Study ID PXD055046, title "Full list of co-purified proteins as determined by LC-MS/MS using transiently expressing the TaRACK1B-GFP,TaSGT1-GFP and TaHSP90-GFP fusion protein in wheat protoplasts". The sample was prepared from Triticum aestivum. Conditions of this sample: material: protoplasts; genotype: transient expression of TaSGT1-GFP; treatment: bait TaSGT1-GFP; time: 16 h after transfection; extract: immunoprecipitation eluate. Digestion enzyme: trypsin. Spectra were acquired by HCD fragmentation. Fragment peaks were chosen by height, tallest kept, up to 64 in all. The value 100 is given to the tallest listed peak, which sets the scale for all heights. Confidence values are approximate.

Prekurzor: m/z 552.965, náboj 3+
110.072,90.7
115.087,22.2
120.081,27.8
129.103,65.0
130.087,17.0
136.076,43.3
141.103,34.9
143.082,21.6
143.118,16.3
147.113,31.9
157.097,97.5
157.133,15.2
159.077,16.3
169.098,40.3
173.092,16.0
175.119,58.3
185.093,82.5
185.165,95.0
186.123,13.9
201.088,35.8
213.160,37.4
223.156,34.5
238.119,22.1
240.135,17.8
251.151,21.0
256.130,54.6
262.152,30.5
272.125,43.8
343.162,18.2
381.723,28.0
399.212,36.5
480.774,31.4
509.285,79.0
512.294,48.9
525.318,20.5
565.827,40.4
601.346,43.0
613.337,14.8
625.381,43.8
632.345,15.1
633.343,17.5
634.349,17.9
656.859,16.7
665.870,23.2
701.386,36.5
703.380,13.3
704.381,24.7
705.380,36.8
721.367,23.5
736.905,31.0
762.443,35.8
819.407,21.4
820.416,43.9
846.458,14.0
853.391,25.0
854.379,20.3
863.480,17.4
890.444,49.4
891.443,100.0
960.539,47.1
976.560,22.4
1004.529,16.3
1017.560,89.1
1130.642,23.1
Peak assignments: 110.072 is imm(H) | 115.087 is internal AA-CO | 141.103 is internal PA-CO | 143.082 is internal AA | 157.097 is a2 | 169.098 is internal PA | 173.092 is internal AE-CO | 175.119 is y1 | 185.093 is b2 | 201.088 is internal AE | 223.156 is internal HL-CO | 238.119 is b3-H2O | 240.135 is internal PAA | 251.151 is internal HL | 256.130 is b3 | 262.152 is y2 | 272.125 is internal AAE | 343.162 is internal AAEA | 381.723 is y6²⁺ | 399.212 is y3 | 480.774 is y8²⁺ | 509.285 is y9²⁺ | 512.294 is y4 | 565.827 is y10²⁺ | 601.346 is y11²⁺ | 625.381 is y5 | 656.859 is y12-H2O²⁺ | 665.870 is y12²⁺ | 701.386 is y13²⁺ | 736.905 is y14²⁺ | 762.443 is y6 | 846.458 is y7-NH3 | 863.480 is y7 | 960.539 is y8 | 1017.560 is y9 | 1130.642 is y10
Assignment: SPAAEALGPTHLLHSR (99%)
Mods: none | Molecular formula: C72H117N23O22 | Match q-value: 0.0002 | Neutral mass: 1655.873 Da